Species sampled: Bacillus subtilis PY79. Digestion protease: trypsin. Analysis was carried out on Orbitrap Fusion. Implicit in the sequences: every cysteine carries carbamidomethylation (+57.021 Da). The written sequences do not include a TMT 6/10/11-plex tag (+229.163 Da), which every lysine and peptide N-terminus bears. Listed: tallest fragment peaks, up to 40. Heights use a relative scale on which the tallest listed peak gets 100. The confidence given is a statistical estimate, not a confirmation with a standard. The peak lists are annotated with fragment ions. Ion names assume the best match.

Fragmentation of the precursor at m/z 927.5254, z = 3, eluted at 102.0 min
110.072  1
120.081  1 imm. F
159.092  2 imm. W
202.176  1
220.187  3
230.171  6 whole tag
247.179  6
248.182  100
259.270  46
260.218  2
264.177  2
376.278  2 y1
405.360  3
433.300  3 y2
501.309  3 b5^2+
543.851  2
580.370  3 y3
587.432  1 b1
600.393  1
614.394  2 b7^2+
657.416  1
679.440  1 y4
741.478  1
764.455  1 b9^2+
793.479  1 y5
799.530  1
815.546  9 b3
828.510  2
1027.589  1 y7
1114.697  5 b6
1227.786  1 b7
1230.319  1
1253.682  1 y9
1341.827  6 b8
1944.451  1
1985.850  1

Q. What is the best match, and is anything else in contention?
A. KLN(+0.98)GELINWPESFNVFGK (confidence 98%)

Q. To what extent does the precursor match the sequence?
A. From the calculated m/z, 927.5245, an error of +0.9 ppm follows.

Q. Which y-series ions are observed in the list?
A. y1, y2, y3, y4, y5, y7 and y9.

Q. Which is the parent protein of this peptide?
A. 2-oxoglutarate dehydrogenase E1 component (odhA, P23129), residues 560 to 577.